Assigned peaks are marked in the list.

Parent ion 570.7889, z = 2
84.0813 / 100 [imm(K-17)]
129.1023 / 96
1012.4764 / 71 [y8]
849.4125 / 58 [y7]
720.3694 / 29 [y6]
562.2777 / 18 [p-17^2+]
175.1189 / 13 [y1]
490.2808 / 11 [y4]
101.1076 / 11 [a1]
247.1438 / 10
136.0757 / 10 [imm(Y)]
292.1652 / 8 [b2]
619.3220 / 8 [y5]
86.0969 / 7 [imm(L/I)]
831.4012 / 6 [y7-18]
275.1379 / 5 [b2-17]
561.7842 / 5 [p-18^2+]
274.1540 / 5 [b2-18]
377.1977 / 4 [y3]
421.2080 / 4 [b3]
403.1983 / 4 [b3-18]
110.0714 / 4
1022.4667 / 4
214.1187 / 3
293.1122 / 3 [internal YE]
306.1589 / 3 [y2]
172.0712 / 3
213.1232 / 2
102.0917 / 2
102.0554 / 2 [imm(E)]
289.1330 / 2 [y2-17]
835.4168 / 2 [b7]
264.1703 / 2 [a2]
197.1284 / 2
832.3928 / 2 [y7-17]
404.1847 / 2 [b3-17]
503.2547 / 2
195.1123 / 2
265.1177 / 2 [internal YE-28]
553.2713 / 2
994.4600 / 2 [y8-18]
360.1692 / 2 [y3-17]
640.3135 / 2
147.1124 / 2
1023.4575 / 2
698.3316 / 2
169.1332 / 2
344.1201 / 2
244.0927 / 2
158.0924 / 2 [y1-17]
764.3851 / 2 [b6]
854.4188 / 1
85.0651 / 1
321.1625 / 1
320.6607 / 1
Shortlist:
1. KYETELAMR (confidence 0.99)
Modifications: none | Calculated mass: 1139.5645 Da | Bond coverage: 8 of 8 | Organism: Homo sapiens | Neutral mass: 1139.563 Da | Residues the ladder does not order: none

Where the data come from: The sample derives from Homo sapiens. Recorded for this sample: run type: fraction series; strain: MHCC97H; material: cells; health: hepatocellular carcinoma; method: Q Exactive, data-dependent LC-MS/MS; fraction: fraction 20. MS2 fragmentation method: HCD.